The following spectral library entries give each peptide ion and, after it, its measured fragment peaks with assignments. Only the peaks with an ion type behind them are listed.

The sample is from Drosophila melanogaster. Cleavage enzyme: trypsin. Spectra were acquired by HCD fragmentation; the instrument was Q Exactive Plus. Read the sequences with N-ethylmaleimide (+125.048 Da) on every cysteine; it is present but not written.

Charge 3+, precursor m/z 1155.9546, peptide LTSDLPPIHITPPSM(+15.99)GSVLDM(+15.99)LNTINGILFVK
mz:246.181 int:21 [y2+]
mz:263.070 int:5 [DM(+15.99) internal]
mz:304.114 int:8 [TSD internal]
mz:308.197 int:5 [LPP internal]
mz:376.154 int:8 [LDM(+15.99) internal]
mz:389.204 int:5 [a4+]
mz:393.250 int:41 [y3+]
mz:399.188 int:9 [b4-H2O+]
mz:417.198 int:35 [b4+]
mz:445.256 int:5 [PPIH internal]
mz:502.288 int:19 [a5+]
mz:506.334 int:47 [y4+]
mz:512.272 int:13 [b5-H2O+]
mz:530.282 int:27 [b5+]
mz:558.341 int:7 [PPIHI internal]
mz:573.232 int:6 [PPSM(+15.99)GS internal]
mz:619.419 int:5 [y5+]
mz:659.388 int:26 [PPIHIT internal]
mz:676.439 int:21 [y6+]
mz:790.482 int:54 [y7+]
mz:871.943 int:9 [b17-H2O++]
mz:880.950 int:11 [b17++]
mz:903.566 int:28 [y8+]
mz:921.477 int:15 [b18-H2O++]
mz:930.483 int:17 [b18++]
mz:974.532 int:18 [b9+]
mz:987.024 int:12 [b19++]
mz:1004.613 int:32 [y9+]
mz:1044.538 int:7 [b20++]
mz:1087.619 int:19 [b10+]
mz:1107.597 int:18 [y21-CH4SO++]
mz:1118.055 int:8 [b21++]
mz:1118.659 int:73 [y10+]
mz:1131.089 int:8 [y21-NH3++]
mz:1139.595 int:48 [y21++]
mz:1170.652 int:18 [b11-H2O+]
mz:1174.595 int:7 [b22++]
mz:1188.663 int:100 [b11+]
mz:1190.119 int:5 [y22++]
mz:1231.613 int:7 [b23++]
mz:1231.741 int:31 [y11+]
mz:1273.148 int:5 [b24-H2O++]
mz:1378.780 int:23 [y12+]
mz:1429.805 int:18 [y13-CH4SO+]
mz:1436.788 int:13 [y27-CH4SO++]
mz:1451.790 int:6 [b14-H2O+]
mz:1459.784 int:5 [y27-H2O++]
mz:1468.786 int:28 [y27++]
mz:1476.784 int:8 [y13-NH3+]
mz:1493.804 int:54 [y13+]
mz:1542.892 int:12 [y14-CH4SO+]
mz:1606.890 int:38 [y14+]
mz:1616.835 int:8 [b15+]
mz:1673.861 int:4 [b16+]
mz:1760.899 int:6 [b17+]
mz:1859.961 int:15 [b18+]
mz:1973.047 int:8 [b19+]
mz:2088.075 int:5 [b20+]
Certainty: very high